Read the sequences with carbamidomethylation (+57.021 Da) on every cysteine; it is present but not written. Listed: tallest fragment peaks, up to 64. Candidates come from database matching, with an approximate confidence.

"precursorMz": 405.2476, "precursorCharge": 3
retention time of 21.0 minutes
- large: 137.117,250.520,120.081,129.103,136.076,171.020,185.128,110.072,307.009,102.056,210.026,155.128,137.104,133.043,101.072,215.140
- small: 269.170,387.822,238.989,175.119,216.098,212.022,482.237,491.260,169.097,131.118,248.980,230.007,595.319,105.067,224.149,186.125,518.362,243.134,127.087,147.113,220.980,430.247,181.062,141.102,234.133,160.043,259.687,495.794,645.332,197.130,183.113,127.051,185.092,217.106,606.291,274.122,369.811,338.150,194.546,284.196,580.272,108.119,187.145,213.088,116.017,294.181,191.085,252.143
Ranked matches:
  SK(+8)IETEIK(+8)NK(+8) (0.25)
  something unlisted (0.75)
Measured neutral mass: 1212.721 Da
What each peak is: 102.056 E immonium; 137.117 y1-H2O; 155.128 y1; 224.149 b2; 252.143 y2-NH3; 259.687 y4²⁺; 269.170 y2; 430.247 y7-H2O²⁺; 495.794 y8²⁺; 518.362 y4

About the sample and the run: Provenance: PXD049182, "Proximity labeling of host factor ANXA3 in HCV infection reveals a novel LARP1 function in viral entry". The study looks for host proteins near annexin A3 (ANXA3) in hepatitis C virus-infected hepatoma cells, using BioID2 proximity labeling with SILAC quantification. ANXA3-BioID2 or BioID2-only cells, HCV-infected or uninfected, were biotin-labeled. Experimental condition: organism: Homo sapiens; hepatitis C virus; strain: Huh7.5; material: cell lysate streptavidin pull-down; extract: biotinylated proteins, streptavidin enrichment, in-gel trypsin digest. The sample was digested using trypsin. MS/MS on Q Exactive, fragmentation by HCD.